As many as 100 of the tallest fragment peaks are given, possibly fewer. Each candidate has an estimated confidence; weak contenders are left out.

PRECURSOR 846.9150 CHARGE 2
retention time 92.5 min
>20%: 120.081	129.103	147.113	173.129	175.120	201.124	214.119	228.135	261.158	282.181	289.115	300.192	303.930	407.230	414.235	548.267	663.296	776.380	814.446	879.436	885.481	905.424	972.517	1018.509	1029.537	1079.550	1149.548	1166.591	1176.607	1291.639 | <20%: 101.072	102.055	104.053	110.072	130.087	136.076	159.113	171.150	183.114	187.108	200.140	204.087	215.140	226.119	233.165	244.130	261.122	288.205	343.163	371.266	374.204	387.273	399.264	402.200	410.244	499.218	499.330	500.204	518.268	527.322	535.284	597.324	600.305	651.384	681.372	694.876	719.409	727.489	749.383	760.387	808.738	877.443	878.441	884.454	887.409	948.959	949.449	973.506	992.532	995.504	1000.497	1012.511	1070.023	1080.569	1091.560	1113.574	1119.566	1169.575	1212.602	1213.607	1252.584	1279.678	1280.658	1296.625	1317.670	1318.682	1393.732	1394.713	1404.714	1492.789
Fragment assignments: 175.120: y1+, 288.205: y2+, 387.273: y3+, 651.384: y5+, 814.446: y6+, 885.481: y7+, 972.517: y8+, 1029.537: y9+, 1176.607: y10+, 1291.639: y11+, 1404.714: y12+, 289.115: b3+, 402.200: b4+, 1012.511: y9-NH3+, 499.218: b5-H2O+, 500.204: b5-NH3+, 261.122: a3+, 374.204: a4+, 343.163: internal NLD, 120.081: F immonium, 136.076: Y immonium
First choice: SSNLDFGSAYTYVIR
Confidence in the match: firm
Modified residues: none
Calculated mass: 1691.8155 Da
Precursor mass error: -0.0 ppm
Explained intensity: 26%
Cleavages seen: 11 of 14
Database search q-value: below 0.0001
Order not fixed by the main ion series: S1-N3, T11-Y12
Further peaks fit a co-eluting peptide: LSVVDQEKVDKFMIELDGTENK [z=3] - 147.113: y1+, 201.124: b2+, 261.158: y2+, 300.192: b3+, 399.264: b4+, 548.267: y5+, 663.296: y6+, 776.380: y7+, 905.424: y8+, 1018.509: y9+, 1113.574: b10+, 1149.548: y10+, 1296.625: y11+

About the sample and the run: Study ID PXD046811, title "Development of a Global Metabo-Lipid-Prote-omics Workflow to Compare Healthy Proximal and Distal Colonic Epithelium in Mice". The material is from Mus musculus. Proteins were proteolysed with trypsin. Instrument and fragmentation method: Q Exactive HF-X, HCD.